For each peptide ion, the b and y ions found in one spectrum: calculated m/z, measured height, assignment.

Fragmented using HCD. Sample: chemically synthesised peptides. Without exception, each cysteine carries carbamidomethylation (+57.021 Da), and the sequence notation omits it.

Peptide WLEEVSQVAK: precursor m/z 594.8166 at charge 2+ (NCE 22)
* 147.113 5 y1
* 218.150 7 y2
* 300.171 52 b2
* 317.218 4 y3
* 429.213 11 b3
* 445.277 4 y4
* 501.777 2 y9^2+
* 532.309 24 y5
* 558.256 6 b4
* 631.377 16 y6
* 657.324 5 b5
* 760.420 24 y7
* 889.463 100 y8
* 971.483 2 b8
* 1002.547 15 y9
* 1042.520 2 b9

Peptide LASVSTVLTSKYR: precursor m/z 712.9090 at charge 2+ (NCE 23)
* 175.119 7 y1
* 185.128 19 b2
* 272.160 28 b3
* 338.182 9 y2
* 371.229 9 b4
* 458.261 5 b5
* 466.277 6 y3
* 484.282 3 y8^2+
* 527.798 20 y9^2+
* 553.309 17 y4
* 559.309 5 b6
* 577.332 20 y10^2+
* 620.848 100 y11^2+
* 654.357 41 y5
* 656.367 34 y12^2+
* 658.377 7 b7
* 767.441 65 y6
* 771.461 2 b8
* 866.509 28 y7
* 872.509 1 b9
* 967.557 31 y8
* 1054.589 69 y9
* 1087.636 2 b11
* 1153.658 8 y10
* 1240.690 15 y11
* 1250.699 2 b12
* 1311.727 2 y12

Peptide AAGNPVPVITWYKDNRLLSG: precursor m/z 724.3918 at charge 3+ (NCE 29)
* 143.081 18 b2
* 200.103 6 b3
* 314.146 14 b4
* 411.199 2 b5
* 510.267 2 b6
* 626.328 2 y10^2+
* 659.383 8 y6
* 676.852 4 y11^2+
* 733.394 7 y12^2+
* 774.410 4 y7
* 782.928 3 y13^2+
* 831.454 100 y14^2+
* 880.988 7 y15^2+
* 902.505 6 y8
* 929.515 48 y16^2+
* 986.536 1 y17^2+
* 1015.047 6 y18^2+
* 1065.569 7 y9
* 1251.648 5 y10
* 1352.696 8 y11
* 1465.780 2 y12
* 1661.901 5 y14

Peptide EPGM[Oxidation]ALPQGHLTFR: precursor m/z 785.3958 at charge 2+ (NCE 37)
* 175.119 7 y1
* 322.187 3 y2
* 423.235 5 y3
* 478.259 6 y8^2+
* 534.801 1 y9^2+
* 536.319 6 y4
* 673.378 4 y5
* 730.399 10 y6
* 858.458 5 y7
* 955.511 100 y8
* 1068.595 11 y9
* 1139.632 10 y10

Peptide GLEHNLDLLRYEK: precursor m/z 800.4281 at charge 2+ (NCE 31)
* 147.113 11 y1
* 171.113 19 b2
* 276.155 6 y2
* 437.214 50 b4
* 439.219 16 y3
* 551.257 38 b5
* 581.322 14 b10^2+
* 582.325 6 y9^2+
* 595.320 30 y4
* 650.854 100 y10^2+
* 662.854 7 b11^2+
* 664.341 22 b6
* 708.404 20 y5
* 715.375 39 y11^2+
* 727.375 45 b12^2+
* 771.917 5 y12^2+
* 779.368 41 b7
* 821.488 68 y6
* 892.452 13 b8
* 936.515 48 y7
* 1005.536 8 b9
* 1049.599 47 y8
* 1161.637 7 b10
* 1163.642 83 y9
* 1300.701 19 y10
* 1429.743 8 y11
* 1453.743 5 b12